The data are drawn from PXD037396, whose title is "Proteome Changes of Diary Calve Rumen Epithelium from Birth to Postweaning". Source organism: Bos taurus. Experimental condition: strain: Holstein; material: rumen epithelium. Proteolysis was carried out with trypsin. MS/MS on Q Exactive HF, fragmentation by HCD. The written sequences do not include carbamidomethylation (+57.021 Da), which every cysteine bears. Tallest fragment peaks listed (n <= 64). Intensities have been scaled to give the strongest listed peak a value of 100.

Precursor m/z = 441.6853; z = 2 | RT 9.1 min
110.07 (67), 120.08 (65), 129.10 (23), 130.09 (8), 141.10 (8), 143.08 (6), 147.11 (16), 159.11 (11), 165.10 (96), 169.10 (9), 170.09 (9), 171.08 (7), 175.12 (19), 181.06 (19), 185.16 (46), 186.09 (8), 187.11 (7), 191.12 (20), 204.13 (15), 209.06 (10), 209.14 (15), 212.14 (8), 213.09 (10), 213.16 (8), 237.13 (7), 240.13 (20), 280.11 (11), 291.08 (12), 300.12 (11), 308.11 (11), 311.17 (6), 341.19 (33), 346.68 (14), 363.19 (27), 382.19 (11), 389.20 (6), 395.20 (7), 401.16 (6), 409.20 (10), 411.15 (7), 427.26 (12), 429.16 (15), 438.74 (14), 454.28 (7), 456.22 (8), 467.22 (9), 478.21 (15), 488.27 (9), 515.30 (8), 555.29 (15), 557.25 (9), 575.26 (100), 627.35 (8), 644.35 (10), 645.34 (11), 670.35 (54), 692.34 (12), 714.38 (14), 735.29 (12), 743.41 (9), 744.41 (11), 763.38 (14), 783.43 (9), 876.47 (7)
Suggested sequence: FCPDSEK (prob. 0.99)
Mods: only the fixed ones
Formula: C37H55N9O14S
Mass error: -3.3 ppm
Matched intensity: 29%
Bond coverage: 5 of 6
Organism: Bos taurus
Measured neutral mass: 881.356 Da
Explained peaks: 120.08: imm F | 129.10: y1-H2O | 130.09: y1-NH3 | 147.11: y1 | 280.11: a2 | 300.12: int(PDS) | 308.11: b2 | 363.19: y3 | 429.16: int(PDSE) | 478.21: y4 | 557.25: y5-H2O | 575.26: y5 | 735.29: y6
Likely co-fragmented peptide: VISELHGK (2+, m/z 441.76): 204.13: y2 | 213.16: b2 | 341.19: y3 | 454.28: y4 | 670.35: y6 | 783.43: y7